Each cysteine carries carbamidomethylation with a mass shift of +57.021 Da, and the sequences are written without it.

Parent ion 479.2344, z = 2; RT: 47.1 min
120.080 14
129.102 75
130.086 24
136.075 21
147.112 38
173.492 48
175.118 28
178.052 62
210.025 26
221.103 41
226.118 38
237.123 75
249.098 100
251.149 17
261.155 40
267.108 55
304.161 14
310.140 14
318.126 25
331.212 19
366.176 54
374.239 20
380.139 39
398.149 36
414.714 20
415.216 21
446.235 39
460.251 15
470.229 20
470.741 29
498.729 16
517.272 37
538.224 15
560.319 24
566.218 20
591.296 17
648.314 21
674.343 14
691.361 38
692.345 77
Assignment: EHMWLNK (0.99)
Precursor mass error: +0.4 ppm
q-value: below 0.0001
Protein: Nuclear antigen Sp100 (Sp100, Q8C405)
Species: Mus musculus
Neutral mass: 956.454 Da
Residues the ladder does not order: none
Annotation: {"y(1)-H2O+": 129.102, "y(1)-NH3+": 130.086, "y(1)+": 147.112, "b(2)-H2O+": 249.098, "y(2)+": 261.155, "b(2)+": 267.108, "y(3)+": 374.239, "b(3)-H2O+": 380.139, "b(3)+": 398.149, "y(6)++": 414.714, "p-H2O++": 470.229, "y(4)+": 560.319, "b(4)-H2O+": 566.218, "y(5)+": 691.361}

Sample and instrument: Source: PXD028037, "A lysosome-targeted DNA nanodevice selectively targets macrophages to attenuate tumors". Organism of origin: Mus musculus. The proteins underwent trypsin digestion. Fragmentation was carried out by HCD, with Orbitrap Fusion Lumos as the instrument.